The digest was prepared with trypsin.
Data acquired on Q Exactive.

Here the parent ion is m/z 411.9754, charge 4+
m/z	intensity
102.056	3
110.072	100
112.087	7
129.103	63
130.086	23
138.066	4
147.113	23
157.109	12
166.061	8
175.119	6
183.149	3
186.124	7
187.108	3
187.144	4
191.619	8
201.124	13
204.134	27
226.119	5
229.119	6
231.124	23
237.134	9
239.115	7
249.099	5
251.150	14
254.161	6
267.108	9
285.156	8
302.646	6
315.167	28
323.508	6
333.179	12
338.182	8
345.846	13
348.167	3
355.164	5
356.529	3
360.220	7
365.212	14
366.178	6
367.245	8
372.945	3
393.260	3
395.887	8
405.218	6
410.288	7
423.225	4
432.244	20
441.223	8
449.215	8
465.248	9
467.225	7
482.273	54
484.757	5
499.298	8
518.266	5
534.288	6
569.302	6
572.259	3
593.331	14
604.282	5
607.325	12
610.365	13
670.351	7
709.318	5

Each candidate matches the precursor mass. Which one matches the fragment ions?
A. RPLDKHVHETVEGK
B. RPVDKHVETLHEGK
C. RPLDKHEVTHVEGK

(C)
A count of matched b and y ions gives 12 for A, 4 for B and 15 for C.

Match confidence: 99%
Ion assignments:
imm. H 110.072
y1-H2O 129.103
b4 482.273
y3-H2O 315.167
y2 204.134
y1 147.113
y1-NH3 130.086
y4 432.244
b6-H2O^2+ 365.212
b5-NH3 593.331
b5 610.365
y9^3+ 345.846
int VT 201.124
y3 333.179
b10^2+ 607.325
b2-NH3 237.134
int HE 267.108
b4-NH3 465.248
y8-NH3^2+ 441.223
int VTH 338.182
b3 367.245
y5^2+ 285.156
int TH 239.115
y2-H2O 186.124
imm. R-NH3 112.087
y6 670.351
int HEVT 467.225
b3-H2O^2+ 175.119
b2 254.161
int HEV 366.178
int LD 229.119
b10^3+ 405.218
y5 569.302
y9^2+ 518.266
int HE-H2O 249.099
imm. E 102.056
int HEV-H2O 348.167
y2-NH3 187.108